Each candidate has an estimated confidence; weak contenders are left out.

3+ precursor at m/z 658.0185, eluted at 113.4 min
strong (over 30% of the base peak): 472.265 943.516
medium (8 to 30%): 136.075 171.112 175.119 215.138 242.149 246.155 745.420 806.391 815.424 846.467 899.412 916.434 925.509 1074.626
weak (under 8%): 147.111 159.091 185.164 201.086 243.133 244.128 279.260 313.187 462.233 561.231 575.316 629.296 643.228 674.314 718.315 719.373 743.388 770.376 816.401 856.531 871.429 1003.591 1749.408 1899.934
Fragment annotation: 171.11 int GL | 175.12 y1 | 201.09 int EA | 215.14 int LE-28 | 243.13 int LE | 462.23 y4 | 472.27 y9^2 | 561.23 b5 | 575.32 y5 | 674.31 b6 | 745.42 y7 | 770.38 b7-17 | 846.47 y8 | 899.41 b8-17 | 916.43 b8 | 925.51 y9-18 | 943.52 y9
Suggested sequence: M[Oxidation]VENALLEIPTGLIEASR, probability 99%
Chemical formula: C85H146N22O29S; Calculated monoisotopic mass: 1971.0347 Da; Mass error: -0.5 ppm; Matched intensity: 58%; Backbone bonds with an ion: 9 of 17; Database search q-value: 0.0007; Protein: D-methionine transport system permease protein MetI (metI, Q8X800); Residues: 107-124

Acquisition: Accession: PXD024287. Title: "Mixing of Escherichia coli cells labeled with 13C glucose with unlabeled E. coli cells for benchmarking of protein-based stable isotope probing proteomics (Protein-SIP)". The biological source of the sample is Escherichia coli. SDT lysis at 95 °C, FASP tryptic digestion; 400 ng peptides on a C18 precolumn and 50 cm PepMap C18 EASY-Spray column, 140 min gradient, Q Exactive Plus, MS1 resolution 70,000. Sample details: strain: K-12; material: cell pellet; medium: M9 minimal medium with glucose. The digesting enzyme was trypsin. Precursors were fragmented using HCD; instrument: Q Exactive Plus.